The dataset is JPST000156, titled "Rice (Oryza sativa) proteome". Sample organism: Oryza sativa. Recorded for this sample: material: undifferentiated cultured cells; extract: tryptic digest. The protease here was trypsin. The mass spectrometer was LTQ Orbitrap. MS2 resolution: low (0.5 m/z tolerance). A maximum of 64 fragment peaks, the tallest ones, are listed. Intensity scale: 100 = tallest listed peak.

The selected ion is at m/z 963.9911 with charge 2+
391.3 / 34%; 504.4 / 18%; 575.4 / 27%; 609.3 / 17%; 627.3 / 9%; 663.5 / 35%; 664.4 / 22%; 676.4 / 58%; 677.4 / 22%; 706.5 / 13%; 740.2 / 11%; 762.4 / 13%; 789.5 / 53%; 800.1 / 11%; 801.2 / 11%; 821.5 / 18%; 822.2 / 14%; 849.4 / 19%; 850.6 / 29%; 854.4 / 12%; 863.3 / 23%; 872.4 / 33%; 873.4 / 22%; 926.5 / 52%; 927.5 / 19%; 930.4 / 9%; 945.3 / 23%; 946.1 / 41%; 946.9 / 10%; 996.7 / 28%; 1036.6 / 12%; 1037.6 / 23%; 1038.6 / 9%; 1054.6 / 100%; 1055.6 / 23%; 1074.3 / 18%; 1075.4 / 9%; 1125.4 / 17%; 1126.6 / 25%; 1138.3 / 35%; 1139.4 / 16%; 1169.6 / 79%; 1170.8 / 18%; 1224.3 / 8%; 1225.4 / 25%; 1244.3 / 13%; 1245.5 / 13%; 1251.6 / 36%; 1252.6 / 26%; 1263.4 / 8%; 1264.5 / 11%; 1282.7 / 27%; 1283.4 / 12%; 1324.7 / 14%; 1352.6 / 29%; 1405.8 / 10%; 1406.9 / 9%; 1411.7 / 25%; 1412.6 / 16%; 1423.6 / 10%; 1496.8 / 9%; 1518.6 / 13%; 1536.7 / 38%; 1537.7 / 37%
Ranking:
1. ALTTEEIDQHLTAISER [secure]
PTMs: none | Formula: C81H135N23O31 | Monoisotopic mass: 1925.9694 Da | Precursor mass error: -0.9 ppm | Share of listed intensity explained: 63% | Backbone bonds with an ion: 12 of 16 | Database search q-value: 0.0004 | Observed mass: 1925.968 Da | Stretches of unproven order: A1-L2, T4-E5, S15-R17
Assigned peaks:
- 391.3: y3
- 504.4: y4
- 575.4: y5
- 627.3: b6-H2O
- 676.4: y6
- 677.4: y6 isotope
- 706.5: y12++
- 789.5: y7
- 821.5: y14++
- 872.4: y15++
- 926.5: y8
- 927.5: y8 isotope
- 1036.6: y9-H2O
- 1037.6: y9-NH3
- 1038.6: y9-NH3 isotope
- 1054.6: y9
- 1055.6: y9 isotope
- 1138.3: b10
- 1139.4: b10 isotope
- 1169.6: y10
- 1170.8: y10 isotope
- 1251.6: b11
- 1252.6: b11 isotope
- 1282.7: y11
- 1352.6: b12
- 1405.8: b13-H2O
- 1406.9: b13-H2O isotope
- 1411.7: y12
- 1412.6: y12 isotope
- 1423.6: b13
- 1536.7: b14
- 1537.7: b14 isotope